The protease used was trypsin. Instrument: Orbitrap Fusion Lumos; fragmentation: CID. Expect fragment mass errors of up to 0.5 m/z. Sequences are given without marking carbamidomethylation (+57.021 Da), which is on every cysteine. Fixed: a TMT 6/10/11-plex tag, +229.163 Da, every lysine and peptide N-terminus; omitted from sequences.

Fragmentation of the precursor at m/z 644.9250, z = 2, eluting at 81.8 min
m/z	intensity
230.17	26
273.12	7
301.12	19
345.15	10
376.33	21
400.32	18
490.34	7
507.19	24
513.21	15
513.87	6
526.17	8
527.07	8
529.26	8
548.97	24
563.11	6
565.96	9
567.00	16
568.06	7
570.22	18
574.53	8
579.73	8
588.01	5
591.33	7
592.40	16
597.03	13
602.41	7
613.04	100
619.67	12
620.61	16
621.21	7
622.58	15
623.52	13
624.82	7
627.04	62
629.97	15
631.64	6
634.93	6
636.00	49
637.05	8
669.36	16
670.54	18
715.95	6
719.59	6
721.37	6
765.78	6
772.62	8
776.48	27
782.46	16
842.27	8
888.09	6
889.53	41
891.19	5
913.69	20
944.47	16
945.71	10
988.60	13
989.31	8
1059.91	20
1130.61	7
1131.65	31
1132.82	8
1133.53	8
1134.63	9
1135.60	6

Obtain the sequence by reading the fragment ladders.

Precursor (2+) at m/z 644.9250: neutral mass 1287.835 Da.

Starting from water plus a proton (19.018), the y series reads from the C-terminus:
y1 376.33: +357.31 = K(+229.16)
y2 507.19: +130.86 = M
y4 719.59: +212.40 = possibly D + P, or L/I + V
y5 776.48: +56.89 = G
y6 889.53: +113.05 = L/I
y7 988.60: +99.07 = V
Intact peptide (MH+) less the final y ion: 300.24 = A with the terminal +229.16

b ladder, starting at 1.007 for a proton, read from the N-terminus:
b1 301.12: +300.11 = A with the terminal +229.16
b2 400.32: +99.20 = V
b3 513.21: +112.89 = L/I
b4 570.22: +57.01 = G
b5 669.36: +99.14 = V
b6 782.46: +113.10 = L/I
b7 913.69: +131.23 = M
Between the last b ion and the whole peptide (MH+ - H2O): 357.14 = K(+229.16)

Peptide: AVIGVLMK | calculated mass: 1287.835 Da. The ladders do not distinguish L from I.

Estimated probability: 99%
Ions assigned:
- 376.33: y1 +K
- 507.19: y2 +M
- 719.59: y4 +VL
- 776.48: y5 +G
- 889.53: y6 +I
- 988.60: y7 +V
- 301.12: b1 +A
- 400.32: b2 +V
- 513.21: b3 +I
- 570.22: b4 +G
- 669.36: b5 +V
- 782.46: b6 +L
- 913.69: b7 +M
- 490.34: y2-NH3
- 602.41: y3-H2O
- 273.12: a1
- 636.00: prec-H2O 2+